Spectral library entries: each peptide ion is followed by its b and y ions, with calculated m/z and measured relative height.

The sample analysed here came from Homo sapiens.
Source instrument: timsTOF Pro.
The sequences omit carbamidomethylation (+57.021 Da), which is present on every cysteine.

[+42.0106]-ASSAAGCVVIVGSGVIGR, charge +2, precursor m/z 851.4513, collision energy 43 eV
359.156 715 b4
430.193 999 b5
444.293 528 y4
487.215 723 b6
501.314 544 y5
645.368 674 y7
647.245 894 b7
744.436 528 y8
746.314 926 b8
845.382 211 b9
857.520 617 y9
956.589 634 y10
958.466 430 b10
1055.657 536 y11
1215.688 211 y12
1272.709 390 y13
1343.746 552 y14

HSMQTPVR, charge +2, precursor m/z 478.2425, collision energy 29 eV
371.240 935 y3
472.288 741 y4
484.197 849 b4
585.245 859 b5
600.346 956 y5
731.387 806 y6
818.419 999 y7

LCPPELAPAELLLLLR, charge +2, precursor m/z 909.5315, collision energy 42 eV
274.122 764 b2
288.203 108 y2
597.270 999 b5
710.354 617 b6
1037.672 685 y9
1108.709 529 y10
1221.793 568 y11
1447.888 108 y13

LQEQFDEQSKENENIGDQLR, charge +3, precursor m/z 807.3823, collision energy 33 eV
242.150 267 b2
371.193 444 b3
416.262 601 y3
499.251 271 b4
531.289 347 y4
588.310 347 y5
594.286 305 y10 2+
646.320 190 b5
701.394 271 y6
701.850 520 y12 2+
738.834 491 b12 2+
761.346 207 b6
765.879 466 y13 2+
803.355 385 b13 2+
815.437 216 y7
830.400 326 y14 2+
887.914 334 y15 2+
890.389 123 b7
916.919 343 b15 2+
944.480 322 y8
961.448 563 y16 2+
1018.448 267 b8
1025.477 563 y17 2+
1058.522 195 y9
1089.999 999 y18 2+
1105.480 245 b9
1154.028 360 y19 2+
1187.565 250 y10
1362.617 372 b11
1402.692 406 y12

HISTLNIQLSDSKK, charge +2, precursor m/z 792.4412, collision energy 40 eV
275.208 798 y2
338.182 999 b3
439.230 789 b4
477.267 719 y4
564.299 298 y5
666.357 964 b6
677.383 683 y6
779.441 859 b7
805.441 500 y7
907.500 377 b8
918.525 789 y8
1020.584 648 b9
1032.568 473 y9
1145.652 789 y10
1333.732 333 y12
1446.816 543 y13

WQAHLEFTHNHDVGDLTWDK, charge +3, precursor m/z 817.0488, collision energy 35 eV
315.145 324 b2
448.219 424 y3
523.241 541 b4
632.797 575 b10 2+
636.325 664 b5
650.302 608 y11 2+
662.351 497 y5
758.839 469 b12 2+
836.884 999 b14 2+
842.889 642 y14 2+
907.411 480 y15 2+
912.436 50 b7
950.940 396 b16 2+
1032.482 826 y17 2+
1048.495 184 y9
1068.001 279 y18 2+
1150.543 424 b9